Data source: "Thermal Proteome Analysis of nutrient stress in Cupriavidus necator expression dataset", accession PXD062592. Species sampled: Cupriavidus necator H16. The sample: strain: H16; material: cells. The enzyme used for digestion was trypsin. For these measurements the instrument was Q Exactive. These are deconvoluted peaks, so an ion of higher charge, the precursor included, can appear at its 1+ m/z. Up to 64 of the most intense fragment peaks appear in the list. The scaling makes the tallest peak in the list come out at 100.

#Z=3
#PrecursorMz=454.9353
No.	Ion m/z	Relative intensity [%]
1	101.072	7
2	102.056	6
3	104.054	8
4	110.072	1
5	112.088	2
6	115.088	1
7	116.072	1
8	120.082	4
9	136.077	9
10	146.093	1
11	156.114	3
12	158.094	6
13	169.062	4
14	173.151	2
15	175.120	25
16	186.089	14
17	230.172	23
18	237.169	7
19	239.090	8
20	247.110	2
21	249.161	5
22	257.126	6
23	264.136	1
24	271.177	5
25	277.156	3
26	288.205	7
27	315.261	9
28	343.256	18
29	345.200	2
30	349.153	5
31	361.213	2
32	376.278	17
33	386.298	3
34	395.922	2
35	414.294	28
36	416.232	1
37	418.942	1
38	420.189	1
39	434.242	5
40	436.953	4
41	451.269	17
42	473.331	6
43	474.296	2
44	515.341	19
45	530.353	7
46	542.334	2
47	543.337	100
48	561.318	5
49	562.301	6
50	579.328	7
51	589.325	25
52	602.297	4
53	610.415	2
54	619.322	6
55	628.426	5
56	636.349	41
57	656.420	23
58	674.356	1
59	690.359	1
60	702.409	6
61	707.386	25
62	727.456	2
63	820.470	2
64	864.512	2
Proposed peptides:
1) [+229.1629]-IAEIAGQYLR 55%
2) [+229.1629]-LAEIAGQYLR 40%
I/L variants: identical fragment masses.
Observed mass: 1361.784 Da
Assigned peaks for the leading candidate:
immonium Q	101.072
immonium E	102.056
immonium R-NH3	112.088
immonium Y	136.077
y1-NH3	158.094
y1	175.120
internal-GQ	186.089
whole tag	230.172
internal-YL-CO	249.161
internal-AGQ	257.126
y2-NH3	271.177
internal-YL	277.156
y2	288.205
a1	315.261
b1	343.256
internal-GQY	349.153
a2	386.298
b2	414.294
internal-AGQY	420.189
y3-NH3	434.242
y3	451.269
a3	515.341
b3	543.337
y4-H2O	561.318
y4-NH3	562.301
y4	579.328
y5-NH3	619.322
a4	628.426
y5	636.349
b4	656.420
y6-NH3	690.359
y6	707.386
b5	727.456
y7	820.470